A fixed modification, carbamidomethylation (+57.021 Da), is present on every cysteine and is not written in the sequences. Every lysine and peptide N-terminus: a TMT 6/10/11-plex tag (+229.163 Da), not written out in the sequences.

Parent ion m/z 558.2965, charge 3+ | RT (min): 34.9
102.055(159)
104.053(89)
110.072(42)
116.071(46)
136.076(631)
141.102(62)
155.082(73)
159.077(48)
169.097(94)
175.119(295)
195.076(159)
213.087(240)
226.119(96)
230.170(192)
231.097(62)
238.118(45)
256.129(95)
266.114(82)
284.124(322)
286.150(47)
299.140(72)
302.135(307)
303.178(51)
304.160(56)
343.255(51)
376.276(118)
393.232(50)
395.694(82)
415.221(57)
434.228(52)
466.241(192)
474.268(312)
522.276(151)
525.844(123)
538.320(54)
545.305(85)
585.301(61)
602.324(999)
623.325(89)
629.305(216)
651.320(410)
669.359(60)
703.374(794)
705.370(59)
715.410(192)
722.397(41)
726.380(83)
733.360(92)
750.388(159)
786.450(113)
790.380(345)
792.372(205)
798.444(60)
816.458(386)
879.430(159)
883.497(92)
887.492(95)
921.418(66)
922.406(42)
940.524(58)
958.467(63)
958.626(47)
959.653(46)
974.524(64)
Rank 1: M[Oxidation]GPAMGPALGAGIER
P(correct): 95%
Elemental formula: C68[13C]4H122N19[15N]O21S2
Theoretical neutral mass: 1671.8639 Da
Mass error: +2.2 ppm
Share of listed intensity explained: 37%
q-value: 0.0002
Protein's organism: Rattus norvegicus
Order not shown by the fragments: M1-G2, P3-A4, L9-G10, G12-I13
Assigned peaks:
102.055(159) "imm. E"
104.053(89) "imm. M"
110.072(42) "unassigned"
116.071(46) "unassigned"
136.076(631) "unassigned"
141.102(62) "unassigned"
155.082(73) "unassigned"
159.077(48) "unassigned"
169.097(94) "unassigned"
175.119(295) "y1"
195.076(159) "unassigned"
213.087(240) "unassigned"
226.119(96) "internal-GPA"
230.170(192) "cleaved tag"
231.097(62) "unassigned"
238.118(45) "unassigned"
256.129(95) "unassigned"
266.114(82) "unassigned"
284.124(322) "unassigned"
286.150(47) "y2-H2O"
299.140(72) "unassigned"
302.135(307) "unassigned"
303.178(51) "unassigned"
304.160(56) "y2"
343.255(51) "unassigned"
376.276(118) "unassigned"
393.232(50) "unassigned"
395.694(82) "unassigned"
415.221(57) "unassigned"
434.228(52) "b2"
466.241(192) "unassigned"
474.268(312) "y4"
522.276(151) "unassigned"
525.844(123) "unassigned"
538.320(54) "b4-CH4SO"
545.305(85) "y5"
585.301(61) "y6-NH3"
602.324(999) "b4"
623.325(89) "unassigned"
629.305(216) "unassigned"
651.320(410) "unassigned"
669.359(60) "b5-CH4SO"
703.374(794) "unassigned"
705.370(59) "unassigned"
715.410(192) "y7"
722.397(41) "unassigned"
726.380(83) "b6-CH4SO"
733.360(92) "b5"
750.388(159) "unassigned"
786.450(113) "y8"
790.380(345) "b6"
792.372(205) "unassigned"
798.444(60) "unassigned"
816.458(386) "unassigned"
879.430(159) "unassigned"
883.497(92) "y9"
887.492(95) "unassigned"
921.418(66) "unassigned"
922.406(42) "unassigned"
940.524(58) "y10"
958.467(63) "b8"
958.626(47) "unassigned"
959.653(46) "unassigned"
974.524(64) "unassigned"
Probable second peptide in the scan: YEEVEYYYQR, 3+, precursor 557.60. Ions: y2 303.178; y3 466.241; b2 522.276; y4 629.305; b3 651.320; b4 750.388; y5 792.372; b5 879.430

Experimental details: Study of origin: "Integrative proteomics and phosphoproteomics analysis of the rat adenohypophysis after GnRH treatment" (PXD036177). The biological source of the sample is Rattus norvegicus. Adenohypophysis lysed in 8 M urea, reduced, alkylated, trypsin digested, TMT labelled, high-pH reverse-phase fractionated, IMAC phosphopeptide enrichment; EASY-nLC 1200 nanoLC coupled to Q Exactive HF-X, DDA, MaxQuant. The sample: material: adenohypophysis; multiplexed conditions: negative control and GnRH (gonadorelin) treated. Digestion of the proteins employed trypsin. The fragments were produced by HCD.